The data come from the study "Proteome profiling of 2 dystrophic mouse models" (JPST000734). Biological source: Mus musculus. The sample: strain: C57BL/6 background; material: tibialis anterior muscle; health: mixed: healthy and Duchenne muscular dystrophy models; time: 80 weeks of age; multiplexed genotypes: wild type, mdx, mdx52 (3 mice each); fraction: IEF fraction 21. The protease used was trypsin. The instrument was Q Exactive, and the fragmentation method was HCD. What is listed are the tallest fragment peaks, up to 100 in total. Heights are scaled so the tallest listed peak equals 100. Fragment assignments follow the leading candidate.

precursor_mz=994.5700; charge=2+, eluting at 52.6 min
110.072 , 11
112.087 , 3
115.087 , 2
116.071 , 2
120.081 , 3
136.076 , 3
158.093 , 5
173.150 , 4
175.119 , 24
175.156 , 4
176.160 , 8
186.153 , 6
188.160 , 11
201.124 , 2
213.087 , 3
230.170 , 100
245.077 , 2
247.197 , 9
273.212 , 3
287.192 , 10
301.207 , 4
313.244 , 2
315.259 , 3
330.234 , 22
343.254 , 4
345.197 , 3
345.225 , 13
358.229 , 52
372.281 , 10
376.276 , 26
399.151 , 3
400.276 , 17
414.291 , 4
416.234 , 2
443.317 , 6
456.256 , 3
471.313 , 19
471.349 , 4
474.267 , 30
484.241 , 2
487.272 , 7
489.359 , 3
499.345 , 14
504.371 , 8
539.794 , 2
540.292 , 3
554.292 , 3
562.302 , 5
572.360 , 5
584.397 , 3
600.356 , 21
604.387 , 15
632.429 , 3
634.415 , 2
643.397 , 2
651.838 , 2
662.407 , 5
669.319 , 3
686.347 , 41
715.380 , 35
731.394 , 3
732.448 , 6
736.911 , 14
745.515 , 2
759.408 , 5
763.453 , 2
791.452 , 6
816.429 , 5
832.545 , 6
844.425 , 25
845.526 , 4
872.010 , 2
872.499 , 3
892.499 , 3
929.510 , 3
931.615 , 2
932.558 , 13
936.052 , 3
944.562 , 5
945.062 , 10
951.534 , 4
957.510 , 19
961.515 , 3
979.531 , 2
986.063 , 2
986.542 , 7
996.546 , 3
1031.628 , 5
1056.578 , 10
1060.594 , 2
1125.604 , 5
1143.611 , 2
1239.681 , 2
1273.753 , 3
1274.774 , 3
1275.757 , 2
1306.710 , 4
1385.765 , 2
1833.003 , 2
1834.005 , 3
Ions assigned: 376.276: y1, 604.387: y2, 732.448: y3, 845.526: y4, 932.558: y5, 1031.628: y6, 1273.753: y8, 358.229: b1, 471.313: b2, 600.356: b3, 715.380: b4, 844.425: b5, 957.510: b6, 1056.578: b7, 1143.611: b8, 1125.604: b8-H2O, 330.234: a1, 443.317: a2, 572.360: a3, 816.429: a5, 929.510: a6, 986.063: precursor-NH3^2+, 230.170: intact tag
Proposed peptide: [TMT6plex]-QLEDELVSLQK[Succinyl]K[TMT6plex]
ID confidence: 90%
Alternatives: none in contention
PTMs: a TMT 6/10/11-plex tag on the N-terminus, succinylation on K11 and a TMT 6/10/11-plex tag on K12; Chemical formula: C82[13C]8H152N18[15N]2O29; Mass error: +0.6 ppm; Cleavages seen: 11 of 11; Species: Mus musculus; Residues whose order the peaks leave open: none